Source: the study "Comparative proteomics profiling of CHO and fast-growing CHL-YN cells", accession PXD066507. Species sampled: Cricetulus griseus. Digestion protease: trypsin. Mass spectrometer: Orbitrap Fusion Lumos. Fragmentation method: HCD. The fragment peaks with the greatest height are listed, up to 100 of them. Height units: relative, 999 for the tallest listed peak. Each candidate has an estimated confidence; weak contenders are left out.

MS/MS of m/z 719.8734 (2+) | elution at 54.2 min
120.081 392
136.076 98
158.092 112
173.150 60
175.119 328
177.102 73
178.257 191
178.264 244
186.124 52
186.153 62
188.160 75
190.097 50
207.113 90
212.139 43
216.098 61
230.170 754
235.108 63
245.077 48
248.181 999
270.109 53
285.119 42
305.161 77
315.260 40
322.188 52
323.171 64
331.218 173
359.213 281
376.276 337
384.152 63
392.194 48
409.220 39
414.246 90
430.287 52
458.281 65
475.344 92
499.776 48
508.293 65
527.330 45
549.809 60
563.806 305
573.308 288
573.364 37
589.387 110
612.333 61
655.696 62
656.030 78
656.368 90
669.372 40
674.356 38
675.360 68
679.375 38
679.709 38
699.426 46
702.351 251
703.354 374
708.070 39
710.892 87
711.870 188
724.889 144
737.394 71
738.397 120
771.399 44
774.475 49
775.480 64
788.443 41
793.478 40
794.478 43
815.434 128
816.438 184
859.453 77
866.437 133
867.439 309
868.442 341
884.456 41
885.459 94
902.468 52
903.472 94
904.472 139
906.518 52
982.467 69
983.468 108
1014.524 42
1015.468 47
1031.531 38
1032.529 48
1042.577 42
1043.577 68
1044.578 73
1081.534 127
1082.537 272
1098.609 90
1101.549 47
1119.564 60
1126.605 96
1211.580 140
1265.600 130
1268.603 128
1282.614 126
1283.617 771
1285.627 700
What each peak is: cleaved tag 230.170, immonium F 120.081, y_1 175.119, b_3 573.308, b_1 359.213, b_4 702.351, a_1 331.218, y_7 866.437, b_5 815.434, y_1-NH3 158.092, y_2-NH3 305.161, y_6 737.394, b_2 458.281, b_6 902.468, y_2 322.188, a_2 430.287, y_3-NH3 392.194, b_6-H2O 884.456, y_3 409.220, a_4 674.356
Proposed sequence: [TMT6plex]-EVDELSQSFR
ID confidence: 99%
Mods: a TMT 6/10/11-plex tag on the N-terminus; Calculated mass: 1437.7303 Da; Precursor error: +1.4 ppm; Intensity explained: 25%; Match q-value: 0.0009; Source protein: Niban apoptosis regulator 1 (Niban1, G3H9S0); Residues: 371-380; Measured neutral mass: 1437.732 Da; Order taken from the database: none